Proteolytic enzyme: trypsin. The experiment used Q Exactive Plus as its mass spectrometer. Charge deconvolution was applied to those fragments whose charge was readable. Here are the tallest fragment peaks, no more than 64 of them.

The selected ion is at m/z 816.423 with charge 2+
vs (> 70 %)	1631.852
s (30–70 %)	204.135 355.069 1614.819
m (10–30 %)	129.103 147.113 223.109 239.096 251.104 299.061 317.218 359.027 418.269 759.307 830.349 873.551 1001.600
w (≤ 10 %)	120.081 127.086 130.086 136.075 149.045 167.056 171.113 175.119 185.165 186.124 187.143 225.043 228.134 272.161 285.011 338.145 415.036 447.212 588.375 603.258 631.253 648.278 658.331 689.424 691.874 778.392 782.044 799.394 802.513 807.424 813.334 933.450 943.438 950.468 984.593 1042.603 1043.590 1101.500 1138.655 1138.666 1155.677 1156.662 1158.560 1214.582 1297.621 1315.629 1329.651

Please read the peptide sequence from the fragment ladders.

The precursor sits at m/z 816.423 with charge 2+, so the neutral mass is 1630.831 Da.

Start at 19.018 (water plus a proton) and follow the y series from the C-terminus:
y1 147.113: +128.095 = K
y2 204.135: +57.022 = G
y3 317.218: +113.083 = L/I
y4 418.269: +101.051 = T
y6 588.375: +170.106 = tentatively A + V, or G + L/I, order unknown
y7 689.424: +101.049 = T
y8 802.513: +113.089 = L/I
y9 873.551: +71.038 = A
y10 1001.600: +128.049 = Q
y11 1138.655: +137.055 = H
Subtracting the last y ion from MH+: 493.18 = residues left unassigned

We read the b series from the N-terminus, starting from a proton (1.007):
b2 251.104: +250.097 = tentatively S + Y, order unknown
b 631.253: +380.149 = residues left unassigned
b 759.307: +128.054 = Q
b 830.349: +71.042 = A
b 943.438: +113.089 = L/I
b 1101.500: +158.062 = tentatively A + S, or G + T, order unknown
b 1214.582: +113.082 = L/I
b 1315.629: +101.047 = T
Final b -> MH+ less water: 298.20 = residues left unassigned

Between the cleavages of b 251.104 and y 1138.655, by the precursor mass: 243.09 = tentatively D + Q, or E + N, or G + W, order unknown
Between the cleavages of b 1101.500 and y 588.375, by the precursor mass: 57.03 = G

Sequence with mass gaps: (250.097 Da)(243.09 Da)HQALTGLTLGK. Read L as L or I.

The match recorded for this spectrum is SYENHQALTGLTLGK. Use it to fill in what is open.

250.097 = SY (calculated 250.095)
243.09 = EN (calculated 243.086)
Whole peptide: calculated 1630.831 Da, measured 1630.831.

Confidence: 0.99
Fragment annotation: {"parent+": 1631.852, "y2+": 204.135, "y9+": 873.551, "b6+": 759.307, "y1-H2O+": 129.103, "a2+": 223.109, "y3+": 317.218, "b2+": 251.104, "y10+": 1001.600, "y1+": 147.113, "y4+": 418.269, "b7+": 830.349, "a5+": 603.258, "b11+": 1214.582, "b8+": 943.438, "b5+": 631.253, "b12-H2O+": 1297.621, "y7+": 689.424, "imm(Y)": 136.075, "y6+": 588.375, "parent-H2O++": 807.424, "y11+": 1138.655, "y2-H2O+": 186.124, "y1-NH3+": 130.086, "b10+": 1101.500, "b12+": 1315.629, "y8+": 802.513, "internal LTG": 272.161}